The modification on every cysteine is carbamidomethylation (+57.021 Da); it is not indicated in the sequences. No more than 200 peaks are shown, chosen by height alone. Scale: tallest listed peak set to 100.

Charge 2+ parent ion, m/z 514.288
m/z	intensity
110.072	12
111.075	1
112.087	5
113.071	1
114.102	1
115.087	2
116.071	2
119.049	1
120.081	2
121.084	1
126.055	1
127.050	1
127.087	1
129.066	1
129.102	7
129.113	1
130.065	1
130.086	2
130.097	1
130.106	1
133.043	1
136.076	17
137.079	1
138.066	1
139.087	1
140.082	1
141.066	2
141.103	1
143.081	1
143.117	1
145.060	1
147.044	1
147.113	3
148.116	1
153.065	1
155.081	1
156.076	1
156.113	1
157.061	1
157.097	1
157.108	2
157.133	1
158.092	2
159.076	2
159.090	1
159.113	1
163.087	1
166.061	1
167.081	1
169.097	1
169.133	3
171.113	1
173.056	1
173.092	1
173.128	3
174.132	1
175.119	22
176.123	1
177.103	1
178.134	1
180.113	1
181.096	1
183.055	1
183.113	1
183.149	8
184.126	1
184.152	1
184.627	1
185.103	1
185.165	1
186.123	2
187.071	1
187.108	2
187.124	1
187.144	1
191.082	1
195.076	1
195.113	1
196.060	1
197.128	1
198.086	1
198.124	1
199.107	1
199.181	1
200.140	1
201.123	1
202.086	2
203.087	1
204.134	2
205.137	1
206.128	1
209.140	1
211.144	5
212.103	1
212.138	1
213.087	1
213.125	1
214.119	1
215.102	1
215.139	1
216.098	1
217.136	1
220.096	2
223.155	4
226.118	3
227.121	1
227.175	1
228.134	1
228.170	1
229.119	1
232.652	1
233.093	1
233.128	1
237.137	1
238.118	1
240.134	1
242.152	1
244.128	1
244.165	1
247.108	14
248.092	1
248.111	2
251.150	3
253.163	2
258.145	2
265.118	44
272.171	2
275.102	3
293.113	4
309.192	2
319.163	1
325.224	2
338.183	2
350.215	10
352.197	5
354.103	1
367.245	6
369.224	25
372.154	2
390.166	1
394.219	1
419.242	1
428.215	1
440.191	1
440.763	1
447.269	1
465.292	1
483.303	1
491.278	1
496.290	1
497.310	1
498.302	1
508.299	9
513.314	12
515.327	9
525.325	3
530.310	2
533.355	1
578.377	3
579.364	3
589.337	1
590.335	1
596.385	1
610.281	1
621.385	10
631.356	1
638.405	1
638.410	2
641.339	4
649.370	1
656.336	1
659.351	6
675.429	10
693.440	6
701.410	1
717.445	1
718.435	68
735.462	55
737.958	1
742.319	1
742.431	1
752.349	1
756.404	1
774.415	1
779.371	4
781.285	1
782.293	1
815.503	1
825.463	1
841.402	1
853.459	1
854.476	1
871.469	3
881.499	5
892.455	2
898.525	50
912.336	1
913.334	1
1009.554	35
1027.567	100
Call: EYPLRPPR (99%)
Calculated mass: 1026.5611 Da
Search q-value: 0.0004
Precursor neutral mass: 1026.561 Da
Order not fixed by the main ion series: none
Peak annotations:
mz,ion
175.119,y1
272.171,y2
369.224,y3
525.325,y4
638.410,y5
735.462,y6
898.525,y7
293.113,b2
390.166,b3
659.351,b5
756.404,b6
853.459,b7
157.108,y1-H2O
158.092,y1-NH3
352.197,y3-NH3
508.299,y4-NH3
621.385,y5-NH3
718.435,y6-NH3
881.499,y7-NH3
275.102,b2-H2O
372.154,b3-H2O
641.339,b5-H2O
265.118,a2
631.356,a5
825.463,a7
1027.567,precursor
183.149,int. PL-CO
195.113,int. PP
211.144,int. PL
367.245,int. PLR
530.310,int. YPLR
112.087,imm. R-NH3
129.113,imm. R
136.076,imm. Y
137.079,imm. Y M+1
176.123,y1 M+1
184.152,int. PL-CO M+1

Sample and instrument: Species listed for the study: Spodoptera frugiperda and Trichoplusia ni. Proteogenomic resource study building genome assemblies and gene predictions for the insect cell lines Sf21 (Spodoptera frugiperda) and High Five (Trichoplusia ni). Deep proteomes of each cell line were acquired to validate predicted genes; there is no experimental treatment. Recorded for this sample: strain: Sf21; material: cells; extract: tryptic peptides, high pH reversed-phase prefractionated; method: MaxQuant Andromeda peak list, HCD FTMS. Cleaved with trypsin. Multiply charged fragments may be listed at their singly charged m/z, since the data were charge-deconvoluted.